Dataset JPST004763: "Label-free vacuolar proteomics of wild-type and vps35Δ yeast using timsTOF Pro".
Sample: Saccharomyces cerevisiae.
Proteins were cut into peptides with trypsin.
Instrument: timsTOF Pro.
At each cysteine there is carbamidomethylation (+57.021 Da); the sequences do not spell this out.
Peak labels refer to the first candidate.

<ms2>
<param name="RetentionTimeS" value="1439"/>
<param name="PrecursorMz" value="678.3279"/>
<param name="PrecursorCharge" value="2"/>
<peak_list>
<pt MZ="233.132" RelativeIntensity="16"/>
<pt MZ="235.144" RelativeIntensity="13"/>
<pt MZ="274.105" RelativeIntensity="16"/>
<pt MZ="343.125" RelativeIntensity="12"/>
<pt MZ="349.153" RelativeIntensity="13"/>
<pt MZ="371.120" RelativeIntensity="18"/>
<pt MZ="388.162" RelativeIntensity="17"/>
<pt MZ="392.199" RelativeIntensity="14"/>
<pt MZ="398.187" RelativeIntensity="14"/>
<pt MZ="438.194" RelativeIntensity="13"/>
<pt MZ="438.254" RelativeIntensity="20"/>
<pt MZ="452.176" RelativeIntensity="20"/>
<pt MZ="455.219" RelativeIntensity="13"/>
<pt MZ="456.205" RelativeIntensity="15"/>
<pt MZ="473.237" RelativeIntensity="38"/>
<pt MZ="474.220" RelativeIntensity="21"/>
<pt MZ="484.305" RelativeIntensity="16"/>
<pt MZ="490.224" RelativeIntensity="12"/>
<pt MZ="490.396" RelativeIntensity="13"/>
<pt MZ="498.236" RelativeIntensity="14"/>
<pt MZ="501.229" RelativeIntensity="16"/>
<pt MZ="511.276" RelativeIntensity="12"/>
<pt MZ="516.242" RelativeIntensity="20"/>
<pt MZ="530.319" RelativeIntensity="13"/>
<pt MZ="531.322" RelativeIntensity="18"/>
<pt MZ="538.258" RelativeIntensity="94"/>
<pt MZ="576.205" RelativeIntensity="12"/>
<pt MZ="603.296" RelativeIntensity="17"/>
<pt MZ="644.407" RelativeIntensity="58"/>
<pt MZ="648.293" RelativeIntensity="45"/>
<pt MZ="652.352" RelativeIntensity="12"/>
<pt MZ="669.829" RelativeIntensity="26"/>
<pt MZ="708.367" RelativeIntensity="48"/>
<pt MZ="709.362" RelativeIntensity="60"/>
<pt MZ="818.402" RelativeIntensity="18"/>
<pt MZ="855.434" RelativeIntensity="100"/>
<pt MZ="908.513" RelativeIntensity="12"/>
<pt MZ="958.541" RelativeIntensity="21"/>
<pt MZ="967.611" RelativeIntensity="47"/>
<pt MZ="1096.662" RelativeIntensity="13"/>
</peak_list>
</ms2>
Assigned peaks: 538.258 y4; 708.367 y6; 855.434 y7; 274.105 b3; 501.229 b5; 648.293 b6; 818.402 b8; 371.120 b4-17; 473.237 a5
Best candidate: SADNLFGLFTDR
Estimated confidence: fairly confident, 90%
Modifications: none | Molecular formula: C60H90N16O20 | Calculated monoisotopic mass: 1354.6517 Da | From protein: Oleate activated transcription factor 3 (OAF3, P36023)